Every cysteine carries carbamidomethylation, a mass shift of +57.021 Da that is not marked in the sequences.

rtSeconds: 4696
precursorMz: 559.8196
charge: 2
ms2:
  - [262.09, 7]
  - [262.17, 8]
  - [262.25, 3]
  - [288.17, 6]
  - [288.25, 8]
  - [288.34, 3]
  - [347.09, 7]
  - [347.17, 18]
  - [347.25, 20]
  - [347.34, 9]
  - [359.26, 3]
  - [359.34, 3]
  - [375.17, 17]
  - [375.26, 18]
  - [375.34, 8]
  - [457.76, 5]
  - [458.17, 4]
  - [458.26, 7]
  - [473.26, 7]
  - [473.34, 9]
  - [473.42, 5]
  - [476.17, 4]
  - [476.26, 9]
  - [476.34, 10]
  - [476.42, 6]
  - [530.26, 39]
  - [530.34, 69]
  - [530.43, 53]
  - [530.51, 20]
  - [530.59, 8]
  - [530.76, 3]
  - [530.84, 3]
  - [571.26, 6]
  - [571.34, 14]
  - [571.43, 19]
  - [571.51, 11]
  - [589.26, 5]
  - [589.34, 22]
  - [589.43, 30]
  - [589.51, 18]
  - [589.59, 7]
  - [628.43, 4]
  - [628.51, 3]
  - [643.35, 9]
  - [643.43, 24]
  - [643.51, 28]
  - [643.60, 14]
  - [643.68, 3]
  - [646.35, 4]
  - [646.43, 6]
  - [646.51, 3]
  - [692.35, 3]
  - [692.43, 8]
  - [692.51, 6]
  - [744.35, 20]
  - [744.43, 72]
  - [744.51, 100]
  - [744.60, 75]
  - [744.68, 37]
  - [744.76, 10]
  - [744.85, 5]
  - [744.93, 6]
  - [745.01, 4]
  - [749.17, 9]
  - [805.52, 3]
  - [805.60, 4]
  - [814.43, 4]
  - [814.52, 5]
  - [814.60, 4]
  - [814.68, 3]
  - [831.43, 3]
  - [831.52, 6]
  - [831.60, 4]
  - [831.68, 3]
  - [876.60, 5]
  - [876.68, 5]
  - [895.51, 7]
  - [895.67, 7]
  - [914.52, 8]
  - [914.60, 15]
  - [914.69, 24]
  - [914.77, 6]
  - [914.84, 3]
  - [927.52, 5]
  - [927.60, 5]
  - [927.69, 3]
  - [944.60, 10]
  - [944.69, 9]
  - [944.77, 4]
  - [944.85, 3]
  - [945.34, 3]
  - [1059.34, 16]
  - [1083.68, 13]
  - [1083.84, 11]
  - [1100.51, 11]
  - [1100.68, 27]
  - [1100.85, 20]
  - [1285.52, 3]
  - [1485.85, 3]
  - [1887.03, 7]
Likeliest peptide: GFGITLGNAIR, 85%; alternatively GFGITLGNALR, 15%
Leucine and isoleucine cannot be told apart here.
Modified residues: none
Molecular formula: C50H83N15O14
Calculated monoisotopic mass: 1117.6244 Da
Intensity explained: 31%
Backbone bonds with an ion: 9 of 10
Annotation (first sequence):
y2 +IR: 288.25
y3 +A: 359.34
y4 +N: 473.34
y5 +G: 530.34
y6 +L: 643.51
y7 +T: 744.51
y9 +GI: 914.69
b3 +GFG: 262.17
b4 +I: 375.26
b5 +T: 476.34
b6 +L: 589.43
b7 +G: 646.43
b9 +NA: 831.52
b10 +I: 944.60
b5-H2O: 458.26
b6-H2O: 571.43
b7-H2O: 628.43
b9-NH3: 814.52
b10-NH3: 927.60
a4: 347.25

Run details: Organisms in this study: Mycoplasmoides genitalium G37 and Mycoplasma mycoides subsp. capri str. GM12. The sample: strain: JCVI-Syn3A; material: membrane-enriched cell fraction; genotype: synthetic minimal genome; medium: SP4 medium with 3 mg/mL maltose; time: stationary phase; extract: trypsin/Lys-C digest, C18 cleanup. Protein cleavage by trypsin. Instrument of acquisition: LTQ Orbitrap Velos Pro. Fragment m/z values are accurate only to about 0.5.